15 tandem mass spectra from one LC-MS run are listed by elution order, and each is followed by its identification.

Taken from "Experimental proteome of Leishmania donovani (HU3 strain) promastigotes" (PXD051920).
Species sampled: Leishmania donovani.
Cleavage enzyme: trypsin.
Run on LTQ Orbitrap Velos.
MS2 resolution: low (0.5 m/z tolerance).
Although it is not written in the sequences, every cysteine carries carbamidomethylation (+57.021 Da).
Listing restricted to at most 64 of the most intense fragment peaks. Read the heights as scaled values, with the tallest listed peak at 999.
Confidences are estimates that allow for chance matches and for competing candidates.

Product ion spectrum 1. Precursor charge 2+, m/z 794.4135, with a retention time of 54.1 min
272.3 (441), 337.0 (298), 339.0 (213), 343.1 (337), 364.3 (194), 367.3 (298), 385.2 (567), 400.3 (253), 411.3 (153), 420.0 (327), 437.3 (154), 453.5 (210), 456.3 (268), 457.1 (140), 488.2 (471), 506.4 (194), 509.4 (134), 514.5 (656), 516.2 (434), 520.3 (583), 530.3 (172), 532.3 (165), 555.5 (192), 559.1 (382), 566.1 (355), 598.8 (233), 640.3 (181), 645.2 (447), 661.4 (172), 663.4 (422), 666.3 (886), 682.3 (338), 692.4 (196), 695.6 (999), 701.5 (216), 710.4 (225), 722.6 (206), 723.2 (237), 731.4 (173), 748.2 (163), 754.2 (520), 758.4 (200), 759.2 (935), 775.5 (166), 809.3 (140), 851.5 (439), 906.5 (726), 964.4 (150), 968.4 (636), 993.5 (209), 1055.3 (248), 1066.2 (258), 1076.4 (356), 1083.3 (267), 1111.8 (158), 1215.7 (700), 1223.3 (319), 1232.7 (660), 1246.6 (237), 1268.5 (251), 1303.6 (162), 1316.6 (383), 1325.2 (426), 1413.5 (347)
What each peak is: y7 at 663.4, y10 +ATA at 906.5, y11 +S at 993.5, y14 +PAA at 1232.7, y15 +A at 1303.6, y18++ +AAA at 759.2, b9 at 682.3, y4-H2O at 400.3, b7-H2O at 506.4
Interpretation: AAAAAPAASATAASSAATR
Match probability: 99%
Share of listed intensity explained: 18%; Backbone bonds with an ion: 6 of 18

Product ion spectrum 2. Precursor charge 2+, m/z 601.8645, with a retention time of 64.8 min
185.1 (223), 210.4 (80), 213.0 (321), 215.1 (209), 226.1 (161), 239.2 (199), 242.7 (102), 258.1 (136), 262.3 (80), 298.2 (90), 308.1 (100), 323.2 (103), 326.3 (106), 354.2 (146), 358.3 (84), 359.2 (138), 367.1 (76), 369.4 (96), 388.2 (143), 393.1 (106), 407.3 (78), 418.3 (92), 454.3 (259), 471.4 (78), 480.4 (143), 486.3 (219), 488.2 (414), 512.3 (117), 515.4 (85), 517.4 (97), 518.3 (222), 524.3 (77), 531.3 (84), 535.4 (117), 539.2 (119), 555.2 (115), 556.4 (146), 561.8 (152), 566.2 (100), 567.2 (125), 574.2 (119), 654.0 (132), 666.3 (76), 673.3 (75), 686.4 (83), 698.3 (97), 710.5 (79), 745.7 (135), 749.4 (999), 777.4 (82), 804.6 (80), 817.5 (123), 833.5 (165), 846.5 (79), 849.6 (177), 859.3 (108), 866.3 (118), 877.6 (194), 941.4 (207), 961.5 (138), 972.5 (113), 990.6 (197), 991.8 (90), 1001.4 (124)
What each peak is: y2 +DK at 262.3, y4 +YV at 524.3, y6 +PQ at 749.4, y7 +K at 877.6, y8 +L at 990.6, b2 +VL at 213.0, b3 +L at 326.3, b4 +K at 454.3, b8 at 941.4, b8++ at 471.4, b3-H2O at 308.1, a2 at 185.1, a3 at 298.2
Interpretation: VLLKPQYVDK
Match probability: 99%
Share of listed intensity explained: 31%; Backbone bonds with an ion: 5 of 9

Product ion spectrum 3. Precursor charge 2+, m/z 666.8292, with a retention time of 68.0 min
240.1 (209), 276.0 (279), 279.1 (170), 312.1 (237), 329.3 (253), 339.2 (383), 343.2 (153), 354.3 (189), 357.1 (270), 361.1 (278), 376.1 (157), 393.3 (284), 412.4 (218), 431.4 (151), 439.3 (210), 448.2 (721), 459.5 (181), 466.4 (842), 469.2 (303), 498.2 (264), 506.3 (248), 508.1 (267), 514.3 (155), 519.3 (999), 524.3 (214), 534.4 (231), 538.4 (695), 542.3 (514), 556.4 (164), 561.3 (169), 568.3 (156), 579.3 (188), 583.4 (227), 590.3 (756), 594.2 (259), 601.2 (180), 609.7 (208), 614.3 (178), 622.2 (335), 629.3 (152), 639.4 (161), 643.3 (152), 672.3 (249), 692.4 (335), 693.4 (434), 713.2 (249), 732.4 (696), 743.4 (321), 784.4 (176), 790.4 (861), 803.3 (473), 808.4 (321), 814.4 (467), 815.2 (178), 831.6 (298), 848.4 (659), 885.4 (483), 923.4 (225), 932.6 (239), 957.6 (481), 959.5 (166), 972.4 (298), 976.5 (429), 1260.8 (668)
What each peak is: y3 +SVR at 361.1, y4 +S at 448.2, y5 +A at 519.3, y6 +A at 590.3, y8 +AA at 732.4, y9 +A at 803.3, b6 at 601.2, b7 +A at 672.3, b8 +A at 743.4, b9 +A at 814.4, b10 +A at 885.4, b11 +S at 972.4, y3-H2O at 343.2, b3-H2O at 312.1
Interpretation: EAEAEAAAAASSVR
Match probability: 99%
Share of listed intensity explained: 30%; Backbone bonds with an ion: 7 of 13

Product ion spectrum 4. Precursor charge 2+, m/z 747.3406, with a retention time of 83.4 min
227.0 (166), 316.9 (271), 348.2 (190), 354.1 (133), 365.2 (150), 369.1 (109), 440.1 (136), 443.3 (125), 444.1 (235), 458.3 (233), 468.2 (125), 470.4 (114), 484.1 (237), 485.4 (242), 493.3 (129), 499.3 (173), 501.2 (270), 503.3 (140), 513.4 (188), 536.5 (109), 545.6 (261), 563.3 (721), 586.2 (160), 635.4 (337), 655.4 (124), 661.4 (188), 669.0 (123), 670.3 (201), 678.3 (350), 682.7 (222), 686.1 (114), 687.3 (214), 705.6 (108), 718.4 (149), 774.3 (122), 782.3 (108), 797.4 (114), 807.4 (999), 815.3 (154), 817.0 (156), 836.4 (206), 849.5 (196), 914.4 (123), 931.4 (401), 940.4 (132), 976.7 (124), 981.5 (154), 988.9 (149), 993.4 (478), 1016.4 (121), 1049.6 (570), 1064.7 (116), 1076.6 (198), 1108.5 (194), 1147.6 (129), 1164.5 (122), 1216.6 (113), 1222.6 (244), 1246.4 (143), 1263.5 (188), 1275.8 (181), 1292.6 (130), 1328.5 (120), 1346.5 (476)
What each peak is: y5 at 563.3, y6 +D at 678.3, y7 +E at 807.4, y8 +W at 993.4, y9 +D at 1108.5, y10 +N at 1222.6, y11++ +S at 655.4, b5 at 501.2, b6 +W at 687.3, b8 +ED at 931.4, b11 +PM(ox)A at 1246.4, b5-NH3 at 484.1, b6-NH3 at 670.3, b8-NH3 at 914.4
Interpretation: AISNDWEDPM(ox)ATK
Match probability: 98%
Share of listed intensity explained: 35%; Backbone bonds with an ion: 8 of 12

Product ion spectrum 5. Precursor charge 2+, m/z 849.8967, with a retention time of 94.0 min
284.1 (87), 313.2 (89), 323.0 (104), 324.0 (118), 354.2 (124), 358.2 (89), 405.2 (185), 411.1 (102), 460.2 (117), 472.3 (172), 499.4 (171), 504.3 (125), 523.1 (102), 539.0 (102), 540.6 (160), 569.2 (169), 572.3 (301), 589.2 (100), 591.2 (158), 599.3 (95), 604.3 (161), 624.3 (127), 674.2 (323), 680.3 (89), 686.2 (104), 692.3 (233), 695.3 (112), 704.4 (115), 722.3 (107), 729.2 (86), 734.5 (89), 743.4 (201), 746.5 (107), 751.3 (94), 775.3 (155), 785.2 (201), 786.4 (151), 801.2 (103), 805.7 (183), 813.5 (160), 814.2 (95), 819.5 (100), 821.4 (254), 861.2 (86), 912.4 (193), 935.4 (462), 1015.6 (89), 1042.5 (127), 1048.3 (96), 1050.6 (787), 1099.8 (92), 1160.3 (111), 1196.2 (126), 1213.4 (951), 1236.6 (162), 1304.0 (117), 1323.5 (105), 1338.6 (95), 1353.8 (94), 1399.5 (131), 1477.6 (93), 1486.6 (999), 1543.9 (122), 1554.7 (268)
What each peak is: y2 +HK at 284.1, y5 +GYS at 591.2, y6 +T at 692.3, y7 +E at 821.4, y7++ at 411.1, y8 +N at 935.4, y9 +D at 1050.6, y10 +Y at 1213.4, y11 +W at 1399.5, y12 +S at 1486.6, y3-NH3 at 354.2, y6-H2O at 674.2
Interpretation: LVSWYDNETGYSHK
Match probability: 99%
Share of listed intensity explained: 41%; Backbone bonds with an ion: 9 of 13

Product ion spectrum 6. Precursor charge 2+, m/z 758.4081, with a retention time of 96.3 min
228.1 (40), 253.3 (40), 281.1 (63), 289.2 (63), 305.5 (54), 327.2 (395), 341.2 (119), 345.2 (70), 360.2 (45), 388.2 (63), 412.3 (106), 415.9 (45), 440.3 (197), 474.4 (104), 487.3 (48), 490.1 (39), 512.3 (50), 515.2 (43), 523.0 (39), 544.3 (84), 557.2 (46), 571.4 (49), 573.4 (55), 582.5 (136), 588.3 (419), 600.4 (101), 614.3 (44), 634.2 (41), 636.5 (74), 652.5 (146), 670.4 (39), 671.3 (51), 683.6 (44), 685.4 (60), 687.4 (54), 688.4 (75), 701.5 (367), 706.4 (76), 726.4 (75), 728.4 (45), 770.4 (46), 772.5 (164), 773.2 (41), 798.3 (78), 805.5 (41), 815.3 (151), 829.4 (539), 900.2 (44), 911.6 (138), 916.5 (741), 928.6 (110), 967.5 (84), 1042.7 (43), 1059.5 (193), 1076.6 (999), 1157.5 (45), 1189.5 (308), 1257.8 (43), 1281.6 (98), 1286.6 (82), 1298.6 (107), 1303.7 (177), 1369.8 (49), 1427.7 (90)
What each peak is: y3 +AAK at 289.2, y4 +A at 360.2, y5 +N at 474.4, y6 +N at 588.3, y7 +L at 701.5, y8 +A at 772.5, y9 +G at 829.4, y10 +S at 916.5, y11 +C at 1076.6, y12 +I at 1189.5, y13 +N at 1303.7, y13++ at 652.5, b3 +VIN at 327.2, b4 +I at 440.3, b5 +C at 600.4, b6 +S at 687.4, b8 +GA at 815.3, b9 +L at 928.6, b10 +N at 1042.7, b13 +NAA at 1298.6, b14 +A at 1369.8, y11-NH3 at 1059.5, y13-NH3 at 1286.6, b6-NH3 at 670.4, b7-H2O at 726.4, b8-NH3 at 798.3, b9-NH3 at 911.6, b13-NH3 at 1281.6, a4 at 412.3
Interpretation: VINICSGALNNAAAK
Match probability: 99%
Share of listed intensity explained: 75%; Backbone bonds with an ion: 13 of 14

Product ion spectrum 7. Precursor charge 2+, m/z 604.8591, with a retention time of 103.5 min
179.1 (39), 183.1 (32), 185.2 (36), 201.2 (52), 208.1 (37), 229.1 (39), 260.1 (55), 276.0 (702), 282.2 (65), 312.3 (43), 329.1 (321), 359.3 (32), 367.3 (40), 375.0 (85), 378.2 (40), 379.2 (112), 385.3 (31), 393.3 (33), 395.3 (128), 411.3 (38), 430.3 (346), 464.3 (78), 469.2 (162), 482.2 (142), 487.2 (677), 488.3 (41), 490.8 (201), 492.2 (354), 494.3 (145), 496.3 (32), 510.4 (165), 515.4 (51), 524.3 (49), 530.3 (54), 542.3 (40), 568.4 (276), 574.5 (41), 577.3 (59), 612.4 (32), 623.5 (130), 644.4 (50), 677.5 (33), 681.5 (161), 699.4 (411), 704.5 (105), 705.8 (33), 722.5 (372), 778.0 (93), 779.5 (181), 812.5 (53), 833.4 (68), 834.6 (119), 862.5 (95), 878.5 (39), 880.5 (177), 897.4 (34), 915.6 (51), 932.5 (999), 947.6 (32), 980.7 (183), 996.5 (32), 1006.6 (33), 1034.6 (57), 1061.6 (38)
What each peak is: y3 +PGR at 329.1, y4 +T at 430.3, y5 +G at 487.2, y7 +IV at 699.4, y8 +I at 812.5, y10 +PA at 980.7, y10++ at 490.8, b2 +EV at 229.1, b5 +PAI at 510.4, b6 +I at 623.5, b7 +V at 722.5, b8 +G at 779.5, b9 +T at 880.5, b11 +PG at 1034.6, y5-H2O at 469.2, y6-H2O at 568.4, y7-H2O at 681.5, y11-H2O at 1061.6, b4-H2O at 379.2, b5-H2O at 492.2, b7-H2O at 704.5, b9-H2O at 862.5, a2 at 201.2, y5 13C at 488.3
Interpretation: EVPAIIVGTPGR
Match probability: 99%
Share of listed intensity explained: 56%; Backbone bonds with an ion: 8 of 11

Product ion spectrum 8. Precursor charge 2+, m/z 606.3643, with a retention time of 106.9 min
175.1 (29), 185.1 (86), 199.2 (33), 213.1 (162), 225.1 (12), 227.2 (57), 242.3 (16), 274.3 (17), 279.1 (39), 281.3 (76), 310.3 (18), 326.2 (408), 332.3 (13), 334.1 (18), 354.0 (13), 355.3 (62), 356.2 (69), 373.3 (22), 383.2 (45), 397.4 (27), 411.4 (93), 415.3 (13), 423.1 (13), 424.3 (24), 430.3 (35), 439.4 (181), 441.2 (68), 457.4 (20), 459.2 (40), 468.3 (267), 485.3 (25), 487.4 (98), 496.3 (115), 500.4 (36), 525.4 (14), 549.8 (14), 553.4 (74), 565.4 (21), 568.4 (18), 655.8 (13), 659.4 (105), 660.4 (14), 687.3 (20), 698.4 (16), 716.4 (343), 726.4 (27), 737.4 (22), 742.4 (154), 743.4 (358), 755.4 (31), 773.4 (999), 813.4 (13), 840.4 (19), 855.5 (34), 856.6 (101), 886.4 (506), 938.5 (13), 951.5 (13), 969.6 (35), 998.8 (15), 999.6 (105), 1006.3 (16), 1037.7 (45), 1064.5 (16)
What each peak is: y1 +R at 175.1, y3 +VV at 373.3, y4 +G at 430.3, y5 +G at 487.4, y7 +GD at 659.4, y8 +G at 716.4, y9 +G at 773.4, y10 +I at 886.4, y11 +I at 999.6, y11++ at 500.4, b2 +VL at 213.1, b3 +I at 326.2, b4 +I at 439.4, b5 +G at 496.3, b6 +G at 553.4, b11 at 938.5, b12 +V at 1037.7, y3-H2O at 355.3, y3-NH3 at 356.2, y9-H2O at 755.4, a2 at 185.1, a4 at 411.4, a5 at 468.3, y7 13C at 660.4
Interpretation: VLIIGGGDGGVVR
Match probability: 99%
Share of listed intensity explained: 72%; Backbone bonds with an ion: 10 of 12

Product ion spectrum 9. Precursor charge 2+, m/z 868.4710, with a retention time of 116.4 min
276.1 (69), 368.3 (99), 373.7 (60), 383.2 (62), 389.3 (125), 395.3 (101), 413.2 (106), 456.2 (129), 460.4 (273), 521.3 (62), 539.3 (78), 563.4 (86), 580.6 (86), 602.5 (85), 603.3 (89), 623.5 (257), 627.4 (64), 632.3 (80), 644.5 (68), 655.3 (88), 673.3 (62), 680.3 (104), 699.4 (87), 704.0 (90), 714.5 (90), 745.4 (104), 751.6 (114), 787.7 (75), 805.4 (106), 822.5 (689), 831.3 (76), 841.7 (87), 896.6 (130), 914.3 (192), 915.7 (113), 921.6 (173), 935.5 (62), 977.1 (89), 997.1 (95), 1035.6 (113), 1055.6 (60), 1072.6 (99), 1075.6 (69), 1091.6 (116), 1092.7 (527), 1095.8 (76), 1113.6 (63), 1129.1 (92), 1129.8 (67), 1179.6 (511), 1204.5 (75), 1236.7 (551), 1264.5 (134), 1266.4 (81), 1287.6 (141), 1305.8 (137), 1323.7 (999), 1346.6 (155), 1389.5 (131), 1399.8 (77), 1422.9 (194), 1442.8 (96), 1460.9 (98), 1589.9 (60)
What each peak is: y2 +EK at 276.1, y3 +I at 389.3, y4 +A at 460.4, y5 +Y at 623.5, y6 +Q at 751.6, y7 +A at 822.5, y8 +V at 921.6, y9 +N at 1035.6, y10 +G at 1092.7, y11 +S at 1179.6, y12 +G at 1236.7, y13 +S at 1323.7, y14 +V at 1422.9, b4 at 413.2, b7 +SGS at 644.5, b10 +GNV at 914.3, b12 +AQ at 1113.6, b15 +YAI at 1460.9, b16 +E at 1589.9, y7-NH3 at 805.4, y10-NH3 at 1075.6, y13-H2O at 1305.8, b4-H2O at 395.3, b6-H2O at 539.3, b7-NH3 at 627.4, b10-H2O at 896.6, b12-H2O at 1095.8, b15-H2O at 1442.8
Interpretation: TVLVSGSGNVAQYAIEK
Match probability: 99%
Share of listed intensity explained: 65%; Backbone bonds with an ion: 14 of 16

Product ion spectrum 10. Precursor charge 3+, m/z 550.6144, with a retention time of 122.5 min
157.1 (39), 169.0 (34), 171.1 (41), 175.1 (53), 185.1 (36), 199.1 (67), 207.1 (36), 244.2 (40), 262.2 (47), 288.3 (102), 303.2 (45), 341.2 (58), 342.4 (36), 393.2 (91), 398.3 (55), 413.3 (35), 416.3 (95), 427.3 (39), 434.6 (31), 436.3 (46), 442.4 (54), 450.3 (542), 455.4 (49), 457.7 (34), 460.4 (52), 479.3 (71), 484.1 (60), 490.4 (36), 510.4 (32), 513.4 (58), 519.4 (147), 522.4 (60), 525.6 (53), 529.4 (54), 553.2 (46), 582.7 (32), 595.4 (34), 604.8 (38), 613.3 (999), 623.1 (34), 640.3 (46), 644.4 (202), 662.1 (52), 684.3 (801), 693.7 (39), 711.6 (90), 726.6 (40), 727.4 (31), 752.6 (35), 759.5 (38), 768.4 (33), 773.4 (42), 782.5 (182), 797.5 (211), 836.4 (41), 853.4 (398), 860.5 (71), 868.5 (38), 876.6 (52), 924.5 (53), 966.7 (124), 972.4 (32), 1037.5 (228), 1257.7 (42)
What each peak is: y2 +DK at 262.2, y3 +M at 393.2, y4 +G at 450.3, y5 +Y at 613.3, y6 +A at 684.3, y7 +L at 797.5, y8 +A at 868.5, y12++ at 604.8, y14++ +NE at 726.6, b2 +VV at 199.1, b4 +NE at 442.4, b6 +PT at 640.3, b7 +A at 711.6, b8 +A at 782.5, b9 +A at 853.4, b9++ at 427.3, b10 +L at 966.7, b10++ at 484.1, b11 +A at 1037.5, b11++ at 519.4, b13 +YG at 1257.7, b15++ +MD at 752.6, y2-H2O at 244.2, y5-H2O at 595.4, b5-NH3 at 522.4, a2 at 171.1
Interpretation: VVNEPTAAALAYGMDK
Match probability: 99%
Share of listed intensity explained: 70%; Backbone bonds with an ion: 12 of 15

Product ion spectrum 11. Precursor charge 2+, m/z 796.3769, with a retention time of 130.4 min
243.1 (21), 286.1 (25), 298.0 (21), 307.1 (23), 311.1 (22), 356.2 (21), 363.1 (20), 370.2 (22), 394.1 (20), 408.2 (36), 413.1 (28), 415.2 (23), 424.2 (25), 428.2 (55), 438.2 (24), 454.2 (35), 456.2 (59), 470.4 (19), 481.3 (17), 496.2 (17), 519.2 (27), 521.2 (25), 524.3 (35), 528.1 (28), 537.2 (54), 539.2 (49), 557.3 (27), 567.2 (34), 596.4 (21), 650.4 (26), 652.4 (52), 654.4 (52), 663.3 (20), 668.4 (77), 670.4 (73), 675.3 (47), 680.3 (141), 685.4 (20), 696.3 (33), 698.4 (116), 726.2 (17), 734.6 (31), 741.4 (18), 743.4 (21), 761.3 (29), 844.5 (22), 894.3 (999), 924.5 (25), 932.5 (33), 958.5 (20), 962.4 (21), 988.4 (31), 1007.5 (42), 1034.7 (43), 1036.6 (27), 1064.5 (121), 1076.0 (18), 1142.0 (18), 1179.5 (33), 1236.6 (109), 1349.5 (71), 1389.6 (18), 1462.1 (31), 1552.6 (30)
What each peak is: y2 +CK at 307.1, y3 +T at 408.2, y4 +E at 537.2, y5 +M at 668.4, y7 +PE at 894.3, y8 +L at 1007.5, y9 +G at 1064.5, y10 +D at 1179.5, y11 +G at 1236.6, b2 +IE at 243.1, b3 +L at 356.2, b7 at 698.4, b9 +PE at 924.5, y4-H2O at 519.2, b6-H2O at 567.2, b7-H2O at 680.3, a6 at 557.3, a7 at 670.4
Interpretation: IELGDGLPEMETCK
Match probability: 99%
Share of listed intensity explained: 60%; Backbone bonds with an ion: 10 of 13

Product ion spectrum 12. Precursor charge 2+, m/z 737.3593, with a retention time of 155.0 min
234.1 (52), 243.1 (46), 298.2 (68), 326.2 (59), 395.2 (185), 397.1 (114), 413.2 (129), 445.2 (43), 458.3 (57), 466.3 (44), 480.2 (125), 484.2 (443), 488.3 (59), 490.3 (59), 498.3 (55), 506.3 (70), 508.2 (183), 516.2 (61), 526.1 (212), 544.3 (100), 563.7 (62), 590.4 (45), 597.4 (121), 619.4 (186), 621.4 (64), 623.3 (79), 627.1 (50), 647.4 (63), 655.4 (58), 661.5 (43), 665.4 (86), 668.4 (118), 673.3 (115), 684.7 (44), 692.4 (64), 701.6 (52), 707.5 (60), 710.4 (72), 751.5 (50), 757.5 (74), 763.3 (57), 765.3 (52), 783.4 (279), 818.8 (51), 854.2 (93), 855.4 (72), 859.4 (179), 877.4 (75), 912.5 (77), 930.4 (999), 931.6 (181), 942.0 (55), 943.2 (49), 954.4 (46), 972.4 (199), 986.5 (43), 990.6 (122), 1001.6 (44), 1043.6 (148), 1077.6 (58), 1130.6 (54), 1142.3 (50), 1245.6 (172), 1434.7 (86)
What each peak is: y2 +SK at 234.1, y3 +Y at 397.1, y4 +S at 484.2, y5 +I at 597.4, y6 +A at 668.4, y7 +D at 783.4, y8 +F at 930.4, y9 +I at 1043.6, y10 +S at 1130.6, y11 +D at 1245.6, y11++ at 623.3, b5 at 544.3, b8 +FDA at 877.4, b9 +I at 990.6, b10 +S at 1077.6, y7-H2O at 765.3, y8-H2O at 912.5, b3-H2O at 326.2, b4-H2O at 413.2, b5-H2O at 526.1, b6-H2O at 673.3, b8-H2O at 859.4, b9-H2O at 972.4, a5 at 516.2, y8 13C at 931.6
Interpretation: EVDSIFDAISYSK
Match probability: 90%
Share of listed intensity explained: 61%; Backbone bonds with an ion: 10 of 12

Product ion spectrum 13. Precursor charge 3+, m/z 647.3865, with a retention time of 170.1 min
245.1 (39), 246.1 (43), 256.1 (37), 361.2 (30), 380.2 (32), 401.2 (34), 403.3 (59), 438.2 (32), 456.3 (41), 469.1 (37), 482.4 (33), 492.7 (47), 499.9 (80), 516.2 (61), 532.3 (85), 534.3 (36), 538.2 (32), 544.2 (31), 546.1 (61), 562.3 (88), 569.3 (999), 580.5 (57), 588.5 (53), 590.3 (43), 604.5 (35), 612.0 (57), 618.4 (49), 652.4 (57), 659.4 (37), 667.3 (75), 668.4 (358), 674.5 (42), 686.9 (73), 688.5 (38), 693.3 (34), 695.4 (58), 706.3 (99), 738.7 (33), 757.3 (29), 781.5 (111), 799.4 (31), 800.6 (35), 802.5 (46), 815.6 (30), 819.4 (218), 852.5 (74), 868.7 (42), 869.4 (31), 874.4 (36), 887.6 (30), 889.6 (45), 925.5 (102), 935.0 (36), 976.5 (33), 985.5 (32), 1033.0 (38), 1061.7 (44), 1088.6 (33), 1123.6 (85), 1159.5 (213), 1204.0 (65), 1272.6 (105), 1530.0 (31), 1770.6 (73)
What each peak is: y2 +AR at 246.1, y5 +PLI at 569.3, y6 +V at 668.4, y7 +L at 781.5, y8 +A at 852.5, b11 at 925.5, b12 +Y at 1088.6, b13 +A at 1159.5, b13++ at 580.5, b14 +L at 1272.6, b19-H2O++ at 874.4
Interpretation: VAVTGAAGQIGYALVPLIAR
Match probability: 90%
Share of listed intensity explained: 45%; Backbone bonds with an ion: 6 of 19

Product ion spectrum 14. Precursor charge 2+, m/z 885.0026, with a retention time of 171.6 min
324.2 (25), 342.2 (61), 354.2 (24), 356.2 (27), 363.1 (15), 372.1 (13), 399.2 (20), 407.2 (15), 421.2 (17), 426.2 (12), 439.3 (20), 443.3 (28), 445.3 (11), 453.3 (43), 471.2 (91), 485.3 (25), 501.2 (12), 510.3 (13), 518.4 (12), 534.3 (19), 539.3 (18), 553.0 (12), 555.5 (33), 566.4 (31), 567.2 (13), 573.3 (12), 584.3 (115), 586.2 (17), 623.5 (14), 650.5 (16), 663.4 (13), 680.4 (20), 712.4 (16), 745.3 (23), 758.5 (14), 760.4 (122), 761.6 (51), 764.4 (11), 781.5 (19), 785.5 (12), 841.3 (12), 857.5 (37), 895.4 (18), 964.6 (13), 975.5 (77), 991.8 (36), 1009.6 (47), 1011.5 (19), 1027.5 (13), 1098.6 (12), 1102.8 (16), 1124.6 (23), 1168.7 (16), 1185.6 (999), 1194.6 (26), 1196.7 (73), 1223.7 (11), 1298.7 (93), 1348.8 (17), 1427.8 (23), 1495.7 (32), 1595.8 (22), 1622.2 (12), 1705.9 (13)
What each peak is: y3 +FVR at 421.2, y4 +L at 534.3, y6 +PE at 760.4, y8 +TN at 975.5, y10 +PL at 1185.6, y11 +L at 1298.7, y12 +E at 1427.8, b3 +EVI at 342.2, b4 +E at 471.2, b5 +L at 584.3, b9 at 1009.6, b12 +PEL at 1348.8, b13 +F at 1495.7, y7-NH3 at 857.5, b3-H2O at 324.2, b4-H2O at 453.3, b5-H2O at 566.4, a4 at 443.3, y6 13C at 761.6
Interpretation: EVIELPLTNPELFVR
Match probability: 99%
Share of listed intensity explained: 70%; Backbone bonds with an ion: 8 of 14

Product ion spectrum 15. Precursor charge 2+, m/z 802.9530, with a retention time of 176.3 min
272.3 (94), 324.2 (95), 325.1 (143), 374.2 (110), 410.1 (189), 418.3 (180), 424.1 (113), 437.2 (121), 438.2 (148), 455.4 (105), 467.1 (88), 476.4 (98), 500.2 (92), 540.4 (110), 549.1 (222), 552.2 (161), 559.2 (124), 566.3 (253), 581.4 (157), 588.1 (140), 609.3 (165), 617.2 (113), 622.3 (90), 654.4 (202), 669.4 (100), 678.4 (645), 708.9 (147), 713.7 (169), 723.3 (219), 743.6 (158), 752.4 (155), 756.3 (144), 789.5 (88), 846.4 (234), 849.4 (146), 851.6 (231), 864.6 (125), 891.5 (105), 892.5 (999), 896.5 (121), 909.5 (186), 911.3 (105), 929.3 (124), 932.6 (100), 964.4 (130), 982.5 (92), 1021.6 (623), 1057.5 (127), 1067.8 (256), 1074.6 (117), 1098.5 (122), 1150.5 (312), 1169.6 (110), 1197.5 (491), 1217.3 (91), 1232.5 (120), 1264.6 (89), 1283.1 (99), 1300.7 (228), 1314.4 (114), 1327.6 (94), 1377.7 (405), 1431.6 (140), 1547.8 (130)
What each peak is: y4 at 418.3, y6 +FI at 678.4, y8 +TI at 892.5, y9 +E at 1021.6, y10 +E at 1150.5, y12 +NL at 1377.7, b4 at 455.4, b9 at 1074.6, b11 +II at 1300.7, b3-H2O at 324.2, b3-NH3 at 325.1, b4-H2O at 437.2, b4-NH3 at 438.2, b5-H2O at 566.3, b8-H2O at 909.5, b9-NH3 at 1057.5, b10-H2O at 1169.6
Interpretation: QVNLEETIFIIASK
Match probability: 99%
Share of listed intensity explained: 42%; Backbone bonds with an ion: 8 of 13